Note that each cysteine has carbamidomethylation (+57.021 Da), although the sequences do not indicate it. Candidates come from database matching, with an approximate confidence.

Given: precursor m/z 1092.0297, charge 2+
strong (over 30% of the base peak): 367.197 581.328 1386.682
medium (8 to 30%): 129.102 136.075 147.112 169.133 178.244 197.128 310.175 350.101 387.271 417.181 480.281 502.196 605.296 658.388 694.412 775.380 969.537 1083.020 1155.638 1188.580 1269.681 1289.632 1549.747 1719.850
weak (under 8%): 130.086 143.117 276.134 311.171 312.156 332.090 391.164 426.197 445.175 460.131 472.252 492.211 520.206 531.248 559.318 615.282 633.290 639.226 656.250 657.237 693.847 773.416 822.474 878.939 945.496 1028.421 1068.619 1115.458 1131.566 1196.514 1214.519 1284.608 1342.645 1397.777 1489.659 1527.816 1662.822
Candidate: (+26)-VADDDDEKNSVFQITLGYK
Est. probability: 85%
Alternative assignments: none
Monoisotopic mass: 2182.0430 Da
Mass error: +0.8 ppm
Share of listed intensity explained: 45%
Stretches of unproven order: V1-A2
Fragment annotation: {"129.102": "y1-H2O", "130.086": "y1-NH3", "136.075": "imm. Y", "147.112": "y1", "169.133": "a2", "197.128": "b2", "276.134": "int FQ", "310.175": "y2", "312.156": "b3", "367.197": "y3", "480.281": "y4", "581.328": "y5", "639.226": "b6-H2O", "657.237": "b6", "694.412": "y6", "822.474": "y7", "878.939": "y15++", "969.537": "y8", "1028.421": "b9", "1068.619": "y9", "1083.020": "precursor-H2O++", "1115.458": "b10", "1155.638": "y10", "1196.514": "b11-H2O", "1214.519": "b11", "1269.681": "y11", "1397.777": "y12"}

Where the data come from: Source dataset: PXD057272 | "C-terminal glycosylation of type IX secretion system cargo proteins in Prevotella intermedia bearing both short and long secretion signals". The sample material stems from Prevotella intermedia ATCC 25611 = DSM 20706. Peptides were produced with trypsin as the protease. Recorded with HCD fragmentation (instrument: Orbitrap Fusion Lumos).